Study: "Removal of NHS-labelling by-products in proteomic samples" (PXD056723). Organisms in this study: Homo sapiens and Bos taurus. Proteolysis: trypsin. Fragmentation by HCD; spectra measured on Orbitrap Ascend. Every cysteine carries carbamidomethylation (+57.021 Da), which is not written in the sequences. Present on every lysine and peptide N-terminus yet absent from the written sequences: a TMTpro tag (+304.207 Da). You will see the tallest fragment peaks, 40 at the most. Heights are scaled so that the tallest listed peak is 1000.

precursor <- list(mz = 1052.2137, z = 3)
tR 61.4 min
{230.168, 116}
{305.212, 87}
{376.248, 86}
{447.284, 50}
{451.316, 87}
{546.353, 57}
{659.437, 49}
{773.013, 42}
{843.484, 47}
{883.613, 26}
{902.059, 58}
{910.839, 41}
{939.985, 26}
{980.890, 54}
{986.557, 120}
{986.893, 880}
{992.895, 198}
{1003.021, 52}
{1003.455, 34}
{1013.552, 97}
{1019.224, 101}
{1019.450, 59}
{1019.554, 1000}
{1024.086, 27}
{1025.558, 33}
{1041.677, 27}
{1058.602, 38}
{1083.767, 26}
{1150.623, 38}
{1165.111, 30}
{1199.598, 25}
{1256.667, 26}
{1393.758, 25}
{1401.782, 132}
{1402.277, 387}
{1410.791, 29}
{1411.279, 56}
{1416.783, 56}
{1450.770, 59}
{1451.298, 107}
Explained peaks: precursor-98^3 at 1019.554; y1 at 451.316; whole tag at 305.212; b1 at 376.248; y8^2 at 902.059; b3 at 546.353; b2 at 447.284; b4 at 659.437; b6-98 at 843.484; y6^2 at 773.013; y11-98^2 at 1058.602; y12^2 at 1165.111; y10^2 at 1024.086; y4 at 1041.677; y2 at 883.613; y13-98^2 at 1199.598
Match: AAVLS[Phospho]DS[Phospho]EDEEKASAKK (99%)
Elemental formula: C105[13C]28H226N24[15N]8O49P2
Intensity explained: 39%
Bonds covered: 11 of 16
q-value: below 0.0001
Taxon: Homo sapiens
Order not shown by the fragments: D6-S7, E8-D9, K12-A13, S14-A15